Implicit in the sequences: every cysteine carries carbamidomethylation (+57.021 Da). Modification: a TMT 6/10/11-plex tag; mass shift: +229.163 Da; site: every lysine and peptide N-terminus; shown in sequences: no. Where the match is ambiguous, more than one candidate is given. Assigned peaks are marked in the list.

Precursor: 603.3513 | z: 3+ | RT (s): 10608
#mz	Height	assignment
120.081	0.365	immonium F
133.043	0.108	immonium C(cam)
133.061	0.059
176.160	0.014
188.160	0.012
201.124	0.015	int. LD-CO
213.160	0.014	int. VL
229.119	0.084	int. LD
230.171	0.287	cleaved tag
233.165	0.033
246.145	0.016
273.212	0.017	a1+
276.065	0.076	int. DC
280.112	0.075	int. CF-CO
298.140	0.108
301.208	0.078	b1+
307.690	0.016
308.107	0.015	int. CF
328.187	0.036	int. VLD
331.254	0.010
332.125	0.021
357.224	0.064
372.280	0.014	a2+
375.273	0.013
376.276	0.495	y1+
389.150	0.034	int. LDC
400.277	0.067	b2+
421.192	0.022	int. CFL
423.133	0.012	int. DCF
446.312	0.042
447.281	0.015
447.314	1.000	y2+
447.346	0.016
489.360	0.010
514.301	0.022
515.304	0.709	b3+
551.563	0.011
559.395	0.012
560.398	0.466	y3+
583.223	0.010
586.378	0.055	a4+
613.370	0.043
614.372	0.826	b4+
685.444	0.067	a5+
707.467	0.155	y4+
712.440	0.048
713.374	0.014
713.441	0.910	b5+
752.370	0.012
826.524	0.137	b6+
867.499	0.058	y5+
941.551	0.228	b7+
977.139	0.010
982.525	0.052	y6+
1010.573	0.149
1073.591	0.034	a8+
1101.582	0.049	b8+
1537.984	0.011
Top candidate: AVDVVLDCFLAK
P(correct): 99%
Mods: only the fixed ones; Error: +0.1 ppm; Explained intensity: 89%; Taxon: Homo sapiens; Precursor neutral mass: 1807.032 Da

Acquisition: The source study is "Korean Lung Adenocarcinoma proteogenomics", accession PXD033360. Sample organism: Homo sapiens. Conditions of this sample: material: lung tissue; clinical group: never-smoker lung adenocarcinoma without EGFR or ALK alteration; extract: tryptic peptides, high-pH reversed-phase fraction, global proteome; fraction: 14. Digestion protease: trypsin. Peptides were fragmented with HCD and the spectra were recorded on Q Exactive.